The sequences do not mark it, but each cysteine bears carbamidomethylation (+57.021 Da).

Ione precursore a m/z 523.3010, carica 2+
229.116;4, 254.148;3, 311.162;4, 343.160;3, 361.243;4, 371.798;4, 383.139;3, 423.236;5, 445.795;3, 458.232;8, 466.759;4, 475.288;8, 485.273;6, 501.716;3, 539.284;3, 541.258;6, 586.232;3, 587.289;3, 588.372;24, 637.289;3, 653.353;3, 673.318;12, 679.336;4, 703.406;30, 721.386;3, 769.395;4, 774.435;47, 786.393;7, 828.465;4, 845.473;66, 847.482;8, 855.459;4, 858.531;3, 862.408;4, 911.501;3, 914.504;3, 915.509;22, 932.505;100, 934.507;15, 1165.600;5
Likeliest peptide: ISAADLNTLK
Match confidence: 99%
Modified residues: none | Molecular formula: C45H80N12O16 | Calculated mass: 1044.5815 Da | Error: +5.7 ppm | Intensity explained: 70% | Bonds covered: 8 of 9 | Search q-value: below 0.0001 | Protein's organism: Flavobacterium johnsoniae | Precursor neutral mass: 1044.587 Da | Residues the ladder does not order: L9-K10
Assignments:
- internal-DL, 229.116
- b3-H2O, 254.148
- internal-DLN, 343.160
- y3, 361.243
- y8++, 423.236
- b5, 458.232
- y9++, 466.759
- y4, 475.288
- y5, 588.372
- y6, 703.406
- y7, 774.435
- b8, 786.393
- y8, 845.473
- y9-H2O, 914.504
- y9, 932.505

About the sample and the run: Sample source (organism): Flavobacterium johnsoniae. Protein digestion was performed with trypsin. Analysis was carried out on timsTOF Pro.